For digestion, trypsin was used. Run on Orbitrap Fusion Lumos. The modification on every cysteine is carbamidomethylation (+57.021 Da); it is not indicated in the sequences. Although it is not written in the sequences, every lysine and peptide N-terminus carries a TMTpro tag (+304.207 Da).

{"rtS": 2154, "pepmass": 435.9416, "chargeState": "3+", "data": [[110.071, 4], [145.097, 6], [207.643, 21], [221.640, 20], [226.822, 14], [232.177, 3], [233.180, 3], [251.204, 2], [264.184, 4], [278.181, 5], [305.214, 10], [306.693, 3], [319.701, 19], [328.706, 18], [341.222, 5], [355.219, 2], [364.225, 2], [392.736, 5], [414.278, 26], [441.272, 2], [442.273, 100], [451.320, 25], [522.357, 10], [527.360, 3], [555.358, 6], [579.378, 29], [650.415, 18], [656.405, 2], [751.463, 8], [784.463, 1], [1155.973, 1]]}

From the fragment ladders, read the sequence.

Precursor m/z 435.9416, charge 3+, neutral mass 1304.803 Da.

y series read C-terminus first; origin at water plus a proton (19.018):
y1 451.320: +432.302 = K(+304.21)
y2 522.357: +71.037 = A
y3 579.378: +57.021 = G
y4 650.415: +71.037 = A
y5 751.463: +101.048 = T
Taking the last y ion from MH+ leaves 554.35 = a gap that could be H + L/I, after taking off the terminal +304.21

Series: b; read from: N-terminus; start: a proton (1.007):
b1 442.273: +441.266 = H with the terminal +304.21
b2 555.358: +113.085 = L/I
b3 656.405: +101.047 = T
b(n) 784.463: +128.058 = a gap that could be Q, or A + G
How far from the last b ion to MH+ minus water? 503.34 = a gap that could be A + K(+304.21)

The matched sequence, HITAGAK, has a theoretical mass of 1304.806 Da. The ladders do not distinguish L from I.

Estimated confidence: 0.99
Fragment ions: 110.071: immonium H; 221.640: b1²⁺; 278.181: b2²⁺; 305.214: tag ion; 319.701: b3-H2O²⁺; 328.706: b3²⁺; 355.219: b4-H2O²⁺; 364.225: b4²⁺; 392.736: b5²⁺; 414.278: a1; 442.273: b1; 451.320: y1; 522.357: y2; 527.360: a2; 555.358: b2; 579.378: y3; 650.415: y4; 656.405: b3; 751.463: y5; 784.463: b5